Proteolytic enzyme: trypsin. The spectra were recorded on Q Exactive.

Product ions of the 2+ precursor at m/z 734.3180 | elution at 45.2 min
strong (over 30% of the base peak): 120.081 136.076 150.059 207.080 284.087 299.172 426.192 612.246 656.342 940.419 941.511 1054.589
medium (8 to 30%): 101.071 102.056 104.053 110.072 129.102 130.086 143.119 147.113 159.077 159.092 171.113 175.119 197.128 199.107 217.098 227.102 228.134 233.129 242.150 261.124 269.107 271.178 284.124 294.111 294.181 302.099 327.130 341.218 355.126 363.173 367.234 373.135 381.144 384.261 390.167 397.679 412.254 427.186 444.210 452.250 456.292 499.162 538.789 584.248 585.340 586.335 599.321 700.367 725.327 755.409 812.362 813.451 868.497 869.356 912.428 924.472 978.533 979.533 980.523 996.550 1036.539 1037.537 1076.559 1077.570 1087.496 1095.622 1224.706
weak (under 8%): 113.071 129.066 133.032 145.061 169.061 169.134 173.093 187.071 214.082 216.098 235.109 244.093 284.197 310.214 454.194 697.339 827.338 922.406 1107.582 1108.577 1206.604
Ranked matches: {"HMDDIISGAFSSGM": 0.99}
Elemental formula: C61H94N16O22S2
Mass error: +3.0 ppm
Intensity explained: 30%
Bond coverage: 10 of 13
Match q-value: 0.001
Specificity: one end was not made by the enzyme
Peak labels: 104.053 is immonium M | 110.072 is immonium H | 120.081 is immonium F | 150.059 is y1 | 207.080 is y2 | 216.098 is internal SGA | 269.107 is b2 | 294.111 is y3 | 381.144 is y4 | 397.679 is b7-H2O++ | 426.192 is b8-H2O++ | 499.162 is b4 | 584.248 is a5 | 612.246 is b5 | 697.339 is a6 | 725.327 is b6 | 812.362 is b7 | 912.428 is a9 | 922.406 is b9-H2O | 940.419 is b9 | 1087.496 is b10